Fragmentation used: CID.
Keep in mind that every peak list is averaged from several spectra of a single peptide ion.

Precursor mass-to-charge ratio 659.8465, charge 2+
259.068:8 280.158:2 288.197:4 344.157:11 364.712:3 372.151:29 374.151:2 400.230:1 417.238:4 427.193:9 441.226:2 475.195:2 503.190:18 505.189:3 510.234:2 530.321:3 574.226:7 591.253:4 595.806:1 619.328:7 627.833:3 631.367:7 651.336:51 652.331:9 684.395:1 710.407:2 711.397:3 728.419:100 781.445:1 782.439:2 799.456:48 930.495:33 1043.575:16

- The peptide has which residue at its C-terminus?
  R (arginine).

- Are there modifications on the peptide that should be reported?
  Modified: yes (oxidation on M2).

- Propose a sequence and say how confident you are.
  1. QM[+15.9949]IMAPTLELR	high

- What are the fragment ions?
  728.419 → y6
799.456 → y7
930.495 → y8
372.151 → b3-NH3
503.190 → b4-NH3
1043.575 → y9
259.068 → b2-NH3
574.226 → b5-NH3
631.367 → y5
591.253 → b5
288.197 → y2
417.238 → y3
530.321 → y4
364.712 → y6 2+
711.397 → y6-NH3
627.833 → parent-CH4SO 2+
710.407 → y6-H2O
441.226 → int. PTLE
781.445 → y7-H2O
595.806 → y10 2+
400.230 → y7 2+

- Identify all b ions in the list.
  b5.

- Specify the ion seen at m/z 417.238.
  m/z 417.238 is y3: the last 3 residues (ELR), charge 1+.